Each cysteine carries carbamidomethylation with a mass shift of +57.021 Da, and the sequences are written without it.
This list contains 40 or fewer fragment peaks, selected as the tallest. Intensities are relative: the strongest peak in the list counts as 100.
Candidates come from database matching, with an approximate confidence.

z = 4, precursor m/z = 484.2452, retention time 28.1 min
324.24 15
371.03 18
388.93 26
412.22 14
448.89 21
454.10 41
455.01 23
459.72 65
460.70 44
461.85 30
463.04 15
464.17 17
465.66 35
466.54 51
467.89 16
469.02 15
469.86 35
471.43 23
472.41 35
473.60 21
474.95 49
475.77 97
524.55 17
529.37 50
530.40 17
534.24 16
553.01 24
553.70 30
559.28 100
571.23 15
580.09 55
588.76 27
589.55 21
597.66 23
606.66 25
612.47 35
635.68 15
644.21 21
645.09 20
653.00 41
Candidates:
  VCHHIELASEQTPERK - 99%
PTMs: only the fixed ones | Chemical formula: C81H132N26O27S | Explained intensity: 29% | Cleavages seen: 8 of 15 | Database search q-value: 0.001 | Precursor neutral mass: 1932.952 Da | Order not fixed by the main ion series: V1-C2, L7-S9, P13-K16
Marked peaks:
529.37: y4
580.09: y10 2+
559.28: y14 3+
534.24: b4
324.24: b5 2+
388.93: b6 2+
524.55: b9 2+
588.76: b10 2+
653.00: b11 2+
530.40: y4 13C

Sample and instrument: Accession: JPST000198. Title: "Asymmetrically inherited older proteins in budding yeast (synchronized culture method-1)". Species: Saccharomyces cerevisiae. The sample: material: daughter cells; treatment: alpha-factor synchronization; time: one cell cycle after G1 release; fraction: fraction 13. Proteolysis was carried out with trypsin. Instrument of acquisition: LTQ Orbitrap. Fragment tolerance: 0.5 m/z.